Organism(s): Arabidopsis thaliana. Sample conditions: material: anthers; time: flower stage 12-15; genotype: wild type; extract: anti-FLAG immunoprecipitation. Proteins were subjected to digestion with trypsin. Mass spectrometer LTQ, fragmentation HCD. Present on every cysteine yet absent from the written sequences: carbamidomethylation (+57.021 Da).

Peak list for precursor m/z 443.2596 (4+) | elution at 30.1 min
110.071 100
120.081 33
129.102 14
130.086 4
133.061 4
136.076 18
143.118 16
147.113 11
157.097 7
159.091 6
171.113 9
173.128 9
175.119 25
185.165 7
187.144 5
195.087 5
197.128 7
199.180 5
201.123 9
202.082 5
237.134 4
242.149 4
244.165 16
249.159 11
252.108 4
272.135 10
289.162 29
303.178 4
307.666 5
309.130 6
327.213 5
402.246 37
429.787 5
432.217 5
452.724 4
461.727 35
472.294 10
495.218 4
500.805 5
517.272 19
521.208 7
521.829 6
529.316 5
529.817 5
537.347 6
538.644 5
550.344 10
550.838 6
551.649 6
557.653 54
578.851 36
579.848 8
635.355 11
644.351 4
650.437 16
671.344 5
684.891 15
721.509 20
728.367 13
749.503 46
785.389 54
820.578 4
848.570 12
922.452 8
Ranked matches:
  VGLRPILVHGGGPDINR (99%)
Precursor mass error: +1.8 ppm
Observed mass: 1769.009 Da
Termini: one end was not made by the enzyme
Residues the ladder does not order: L3-L7
Assigned peaks:
| m/z | ion |
|---|---|
| 110.071 | imm(H) |
| 129.102 | a2 |
| 143.118 | internal-GL-CO |
| 157.097 | b2 |
| 171.113 | internal-GL |
| 175.119 | y1 |
| 195.087 | internal-HG |
| 237.134 | internal-VH |
| 252.108 | internal-HGG |
| 272.135 | y2-NH3 |
| 289.162 | y2 |
| 307.666 | y5^2+ |
| 309.130 | internal-HGGG |
| 327.213 | internal-GLR |
| 402.246 | y3 |
| 452.724 | y9-H2O^2+ |
| 461.727 | y9^2+ |
| 517.272 | y4 |
| 521.829 | b10^2+ |
| 538.644 | y15^3+ |
| 550.344 | b11^2+ |
| 557.653 | y16^3+ |
| 578.851 | b12^2+ |
| 671.344 | y6 |
| 684.891 | b14^2+ |
| 721.509 | a7 |
| 728.367 | y7 |
| 749.503 | b7 |
| 785.389 | y8 |
| 820.578 | a8 |
| 848.570 | b8 |
| 922.452 | y9 |